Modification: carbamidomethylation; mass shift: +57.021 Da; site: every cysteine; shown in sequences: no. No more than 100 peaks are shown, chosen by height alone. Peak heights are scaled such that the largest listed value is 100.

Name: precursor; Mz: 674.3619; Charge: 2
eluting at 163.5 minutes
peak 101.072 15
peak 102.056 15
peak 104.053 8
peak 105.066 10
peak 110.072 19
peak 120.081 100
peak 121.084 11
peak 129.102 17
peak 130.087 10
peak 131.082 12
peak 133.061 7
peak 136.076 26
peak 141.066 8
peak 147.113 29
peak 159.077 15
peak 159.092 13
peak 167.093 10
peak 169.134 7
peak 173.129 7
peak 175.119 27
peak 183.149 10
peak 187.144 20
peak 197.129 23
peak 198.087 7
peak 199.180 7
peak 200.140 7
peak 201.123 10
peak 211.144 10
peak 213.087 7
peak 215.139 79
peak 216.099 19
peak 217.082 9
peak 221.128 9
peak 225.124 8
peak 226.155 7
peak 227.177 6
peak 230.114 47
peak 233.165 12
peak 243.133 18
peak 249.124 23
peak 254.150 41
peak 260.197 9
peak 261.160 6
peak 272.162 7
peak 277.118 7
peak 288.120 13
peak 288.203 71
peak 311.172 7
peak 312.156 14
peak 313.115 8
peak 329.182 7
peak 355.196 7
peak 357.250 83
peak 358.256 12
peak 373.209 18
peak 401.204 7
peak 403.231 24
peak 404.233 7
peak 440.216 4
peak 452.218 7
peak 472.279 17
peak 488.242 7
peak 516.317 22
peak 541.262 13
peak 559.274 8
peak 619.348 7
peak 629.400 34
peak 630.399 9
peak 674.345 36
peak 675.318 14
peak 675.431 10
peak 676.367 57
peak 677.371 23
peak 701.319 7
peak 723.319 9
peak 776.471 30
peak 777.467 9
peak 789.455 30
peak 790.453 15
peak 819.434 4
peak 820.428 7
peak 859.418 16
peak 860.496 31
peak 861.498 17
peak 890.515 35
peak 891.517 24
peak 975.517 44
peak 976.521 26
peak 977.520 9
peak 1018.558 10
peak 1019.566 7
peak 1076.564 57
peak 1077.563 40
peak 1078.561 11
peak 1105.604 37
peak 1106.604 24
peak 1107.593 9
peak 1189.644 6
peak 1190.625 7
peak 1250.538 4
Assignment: GTITDALGFDPLK
Confidence: 99%
Mods: none
Theoretical neutral mass: 1346.7082 Da
Mass error: +0.8 ppm
Interpreted peaks: 147.113 -> y1; 260.197 -> y2; 357.250 -> y3; 472.279 -> y4; 619.348 -> y5; 676.367 -> y6; 789.455 -> y7; 860.496 -> y8; 975.517 -> y9; 1076.564 -> y10; 1189.644 -> y11; 159.077 -> b2; 272.162 -> b3; 373.209 -> b4; 488.242 -> b5; 559.274 -> b6; 129.102 -> y1-H2O; 130.087 -> y1-NH3; 141.066 -> b2-H2O; 254.150 -> b3-H2O; 355.196 -> b4-H2O; 541.262 -> b6-H2O; 131.082 -> a2; 288.120 -> internal TDA; 401.204 -> internal ITDA; 120.081 -> Imm-F; 121.084 -> Imm-F iso1; 358.256 -> y3 iso1; 677.371 -> y6 iso1; 790.453 -> y7 iso1; 861.498 -> y8 iso1; 976.521 -> y9 iso1; 977.520 -> y9 iso2; 1077.563 -> y10 iso1; 1078.561 -> y10 iso2

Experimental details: Sample conditions: organism: Gallus gallus; fraction: high-pH fraction 7. The proteins underwent trypsin digestion. Instrument: Q Exactive (fragmentation by HCD).